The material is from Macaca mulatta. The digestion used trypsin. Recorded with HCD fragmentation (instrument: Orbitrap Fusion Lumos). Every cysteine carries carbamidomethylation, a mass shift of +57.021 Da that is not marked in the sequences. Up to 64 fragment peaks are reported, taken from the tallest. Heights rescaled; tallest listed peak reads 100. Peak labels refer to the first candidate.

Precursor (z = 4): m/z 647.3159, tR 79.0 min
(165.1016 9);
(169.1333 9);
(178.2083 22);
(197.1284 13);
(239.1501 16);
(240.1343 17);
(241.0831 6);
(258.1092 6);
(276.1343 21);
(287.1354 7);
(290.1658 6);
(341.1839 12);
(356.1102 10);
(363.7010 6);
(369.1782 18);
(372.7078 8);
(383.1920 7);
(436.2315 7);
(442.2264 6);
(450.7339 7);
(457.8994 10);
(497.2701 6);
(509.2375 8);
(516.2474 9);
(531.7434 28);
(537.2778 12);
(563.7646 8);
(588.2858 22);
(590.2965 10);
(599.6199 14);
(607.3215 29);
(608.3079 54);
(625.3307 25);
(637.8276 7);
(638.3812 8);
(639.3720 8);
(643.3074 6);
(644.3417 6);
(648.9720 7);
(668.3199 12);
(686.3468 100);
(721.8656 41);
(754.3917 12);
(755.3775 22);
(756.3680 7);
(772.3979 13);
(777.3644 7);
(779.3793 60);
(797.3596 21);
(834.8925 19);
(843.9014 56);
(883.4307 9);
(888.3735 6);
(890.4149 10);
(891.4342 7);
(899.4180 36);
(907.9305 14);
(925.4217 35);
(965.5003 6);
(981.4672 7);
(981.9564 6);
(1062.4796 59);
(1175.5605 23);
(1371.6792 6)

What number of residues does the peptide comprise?
A total of 23 residues.

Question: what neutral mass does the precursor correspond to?
2585.234 Da, calculated as (m/z − 1.00728) × 4.

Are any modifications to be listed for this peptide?
The answer is no.

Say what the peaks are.
y4 at 436.2315; y5 +T at 537.2778; y6 +M at 668.3199; y7 +E at 797.3596; y8 +Q at 925.4217; y9 +H at 1062.4796; y9++ at 531.7434; y10 +I at 1175.5605; y10++ at 588.2858; y12 +PV at 1371.6792; y12++ at 686.3468; y12+++ at 457.8994; y13++ +A at 721.8656; y14++ +D at 779.3793; y15++ +E at 843.9014; y16++ +Q at 907.9305; y17++ +F at 981.4672; y21+++ at 777.3644; b6 at 625.3307; b7 +F at 772.3979; b8++ +Q at 450.7339; y15-H2O++ at 834.8925; y16-NH3++ at 899.4180; b2-H2O at 239.1501; b2-NH3 at 240.1343; b5-NH3 at 509.2375; b6-H2O at 607.3215; b6-NH3 at 608.3079; b7-H2O at 754.3917; b7-NH3 at 755.3775; b8-NH3 at 883.4307; b10-H2O++ at 563.7646; internal-PV-CO at 169.1333; internal-PV at 197.1284; internal-QE at 258.1092; internal-FQ at 276.1343; internal-KPD at 341.1839; internal-PDGV at 369.1782; internal-DAPV at 383.1920; internal-PDGVF at 516.2474

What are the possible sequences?
QKPDGVFQEDAPVIHQEMTGGFR (confidence 99%)

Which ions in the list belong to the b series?
b6, b7 and b8.

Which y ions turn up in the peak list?
y4, y5, y6, y7, y8, y9, y10, y12, y13, y14, y15, y16, y17 and y21.

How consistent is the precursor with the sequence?
The theoretical m/z is 647.3156, which gives an error of +0.5 ppm.

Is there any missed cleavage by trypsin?
Zero missed sites.